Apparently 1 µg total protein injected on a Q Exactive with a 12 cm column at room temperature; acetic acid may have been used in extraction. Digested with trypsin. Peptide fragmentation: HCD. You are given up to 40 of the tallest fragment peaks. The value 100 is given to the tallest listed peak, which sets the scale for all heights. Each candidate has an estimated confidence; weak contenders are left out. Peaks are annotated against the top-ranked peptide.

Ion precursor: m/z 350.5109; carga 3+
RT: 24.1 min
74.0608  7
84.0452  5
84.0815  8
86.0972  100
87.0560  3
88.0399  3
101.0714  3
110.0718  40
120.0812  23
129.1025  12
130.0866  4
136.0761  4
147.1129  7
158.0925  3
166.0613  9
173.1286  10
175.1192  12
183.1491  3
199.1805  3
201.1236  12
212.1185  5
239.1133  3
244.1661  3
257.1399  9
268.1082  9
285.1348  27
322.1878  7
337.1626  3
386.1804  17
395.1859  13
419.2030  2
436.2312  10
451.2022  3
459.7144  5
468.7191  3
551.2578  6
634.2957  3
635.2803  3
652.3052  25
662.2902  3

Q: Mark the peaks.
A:
74.0608: imm T
86.0972: imm L/I
87.0560: imm N
88.0399: imm D
110.0718: imm H
120.0812: imm F
158.0925: y1-17
175.1192: y1
239.1133: internal HT
257.1399: internal FH-28
285.1348: internal FH
322.1878: y2
386.1804: y6-18^2+
395.1859: y6^2+
419.2030: y3-17
436.2312: y3
459.7144: y7-18^2+
468.7191: y7^2+
551.2578: y4
634.2957: y5-18
635.2803: y5-17
652.3052: y5

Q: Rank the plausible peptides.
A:
#1 LFHTDNFR | 0.99

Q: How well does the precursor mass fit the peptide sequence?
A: The calculated m/z equals 350.5103; accordingly, the error equals +1.8 ppm.

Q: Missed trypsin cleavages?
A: No.

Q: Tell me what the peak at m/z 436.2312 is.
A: The peak at m/z 436.2312 is the ion y3, which here means the last 3 residues (NFR), charge 1+.